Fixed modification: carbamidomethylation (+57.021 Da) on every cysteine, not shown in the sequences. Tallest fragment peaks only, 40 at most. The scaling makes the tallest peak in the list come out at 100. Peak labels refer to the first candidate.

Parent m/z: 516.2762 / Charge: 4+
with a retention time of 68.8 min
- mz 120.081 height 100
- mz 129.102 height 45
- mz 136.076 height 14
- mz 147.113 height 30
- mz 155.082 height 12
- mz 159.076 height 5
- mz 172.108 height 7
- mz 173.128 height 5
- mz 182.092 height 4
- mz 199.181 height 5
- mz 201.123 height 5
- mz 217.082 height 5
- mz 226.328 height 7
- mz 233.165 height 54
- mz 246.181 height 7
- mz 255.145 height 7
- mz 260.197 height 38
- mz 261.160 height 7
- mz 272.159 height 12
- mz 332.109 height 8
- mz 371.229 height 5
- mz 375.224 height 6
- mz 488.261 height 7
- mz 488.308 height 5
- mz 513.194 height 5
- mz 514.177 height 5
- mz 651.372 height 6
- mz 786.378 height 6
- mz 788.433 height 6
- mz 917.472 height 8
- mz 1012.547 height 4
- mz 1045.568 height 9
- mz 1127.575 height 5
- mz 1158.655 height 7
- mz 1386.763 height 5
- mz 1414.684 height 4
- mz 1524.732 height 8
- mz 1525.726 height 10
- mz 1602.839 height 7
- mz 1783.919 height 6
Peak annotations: {"y1 +K": 147.113, "y2 +L": 260.197, "y3 +D": 375.224, "y4 +I": 488.308, "y5 +Y": 651.372, "y6 +H": 788.433, "y7 +E": 917.472, "y8 +K": 1045.568, "y9 +L": 1158.655, "y11 +DL": 1386.763, "y13 +SE": 1602.839, "b2 +FI": 261.160, "y1-H2O": 129.102, "y15-H2O": 1783.919, "a2": 233.165, "int AS": 159.076, "int SE": 217.082, "int SED": 332.109, "int LKE": 371.229, "imm(F)": 120.081, "imm(Y)": 136.076}
Likeliest peptide: FIQASEDLLKEHYIDLK (99%)
PTMs: none | Monoisotopic mass: 2061.0783 Da | Error: -1.2 ppm | Protein: Nucleoside diphosphate kinase A (Nme1, Q05982) | Residues: 40-56 | Observed mass: 2061.076 Da

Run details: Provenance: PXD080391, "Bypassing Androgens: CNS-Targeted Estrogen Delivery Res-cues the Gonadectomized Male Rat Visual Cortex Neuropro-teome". The sample originates from Rattus norvegicus. Sample details: strain: Brown Norway; material: visual cortex; treatment: orchiectomy. The digestion used trypsin. What were the spectra measured on? Orbitrap Exploris 480.